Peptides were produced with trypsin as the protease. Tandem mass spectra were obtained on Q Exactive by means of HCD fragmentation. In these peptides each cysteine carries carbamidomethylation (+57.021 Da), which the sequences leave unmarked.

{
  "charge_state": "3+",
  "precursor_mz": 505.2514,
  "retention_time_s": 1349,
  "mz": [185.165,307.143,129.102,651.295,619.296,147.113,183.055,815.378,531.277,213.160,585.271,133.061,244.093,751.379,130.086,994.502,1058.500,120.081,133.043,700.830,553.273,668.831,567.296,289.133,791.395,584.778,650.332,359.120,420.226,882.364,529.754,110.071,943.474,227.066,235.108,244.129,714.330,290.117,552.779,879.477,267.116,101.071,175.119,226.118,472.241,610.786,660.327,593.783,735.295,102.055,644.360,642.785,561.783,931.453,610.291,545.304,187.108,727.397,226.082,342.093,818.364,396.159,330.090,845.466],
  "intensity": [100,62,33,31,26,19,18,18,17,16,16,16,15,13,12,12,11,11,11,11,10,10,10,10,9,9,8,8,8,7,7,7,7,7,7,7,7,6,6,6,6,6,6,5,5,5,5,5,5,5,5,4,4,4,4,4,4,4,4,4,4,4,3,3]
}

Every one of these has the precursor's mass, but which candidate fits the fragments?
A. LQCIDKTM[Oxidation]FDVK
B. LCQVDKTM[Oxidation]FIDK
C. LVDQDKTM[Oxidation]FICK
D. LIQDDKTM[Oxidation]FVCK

Which one? C, LVDQDKTM[Oxidation]FICK. b and y ions matched: 2 for A, 2 for B, 14 for C and 4 for D.

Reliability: firm
Marked peaks:
m/z 185.165: a2
m/z 307.143: y2
m/z 129.102: y1-H2O
m/z 651.295: y10^2+
m/z 619.296: y10-CH4SO^2+
m/z 147.113: y1
m/z 815.378: y6
m/z 213.160: b2
m/z 585.271: y9-NH3^2+
m/z 244.093: internal DQ
m/z 751.379: y6-CH4SO
m/z 130.086: y1-NH3
m/z 994.502: y8-CH4SO
m/z 1058.500: y8
m/z 120.081: imm F
m/z 133.043: imm C(cam)
m/z 700.830: y11^2+
m/z 668.831: y11-CH4SO^2+
m/z 567.296: y4
m/z 289.133: y2-H2O
m/z 584.778: y9-H2O^2+
m/z 650.332: y5-CH4SO
m/z 359.120: internal DQD
m/z 420.226: y3
m/z 529.754: y8^2+
m/z 943.474: y7
m/z 244.129: internal DK
m/z 714.330: y5
m/z 290.117: y2-NH3
m/z 879.477: y7-CH4SO
m/z 101.071: imm Q
m/z 472.241: y7^2+
m/z 593.783: y9^2+
m/z 642.785: y10-NH3^2+
m/z 561.783: y9-CH4SO^2+
m/z 396.159: internal TM[Oxidation]F